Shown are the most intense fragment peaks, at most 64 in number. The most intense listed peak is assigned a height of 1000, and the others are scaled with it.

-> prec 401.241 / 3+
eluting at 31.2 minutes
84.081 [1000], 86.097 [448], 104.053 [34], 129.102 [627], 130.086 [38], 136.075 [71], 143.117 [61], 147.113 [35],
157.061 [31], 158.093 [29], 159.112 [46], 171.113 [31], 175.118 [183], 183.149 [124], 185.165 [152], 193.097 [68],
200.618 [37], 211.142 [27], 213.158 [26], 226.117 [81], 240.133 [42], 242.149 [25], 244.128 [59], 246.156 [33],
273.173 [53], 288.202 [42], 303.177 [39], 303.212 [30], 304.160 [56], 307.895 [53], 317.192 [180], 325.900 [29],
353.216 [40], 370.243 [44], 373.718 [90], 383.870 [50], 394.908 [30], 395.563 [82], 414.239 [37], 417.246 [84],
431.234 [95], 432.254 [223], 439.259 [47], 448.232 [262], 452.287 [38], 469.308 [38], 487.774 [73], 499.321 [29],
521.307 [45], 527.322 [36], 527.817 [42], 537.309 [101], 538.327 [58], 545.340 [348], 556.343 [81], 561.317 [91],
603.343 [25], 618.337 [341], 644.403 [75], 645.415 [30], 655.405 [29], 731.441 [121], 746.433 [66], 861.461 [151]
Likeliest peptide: KVIDKGLMAAR
Estimated probability: 0.99
Mods: none
Chemical formula: C52H96N16O14S
Calculated mass: 1200.7013 Da
Matched intensity: 50%
Bonds covered: 10 of 10
Measured neutral mass: 1200.701 Da
Fragment ions: 84.081 -> immonium K-NH3 | 86.097 -> immonium L/I | 104.053 -> immonium M | 158.093 -> y1-NH3+ | 175.118 -> y1+ | 211.142 -> b2-NH3+ | 246.156 -> y2+ | 317.192 -> y3+ | 373.718 -> y7++ | 395.563 -> prec-NH3+++ | 431.234 -> y8++ | 439.259 -> b4-NH3+ | 448.232 -> y4+ | 487.774 -> y9++ | 537.309 -> y10++ | 561.317 -> y5+ | 618.337 -> y6+ | 746.433 -> y7+ | 861.461 -> y8+
Apparently also in the isolation window: KQLVSVIERK (3+), giving 147.113 -> y1+ | 303.212 -> y2+ | 370.243 -> b3+ | 432.254 -> y3+ | 545.340 -> y4+ | 556.343 -> b5+ | 644.403 -> y5+ | 731.441 -> y6+

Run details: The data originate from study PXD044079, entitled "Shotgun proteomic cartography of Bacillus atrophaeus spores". The sample under study is from Bacillus atrophaeus ATCC 9372. The peptides come from proteins digested with trypsin. These spectra were measured on Q Exactive HF.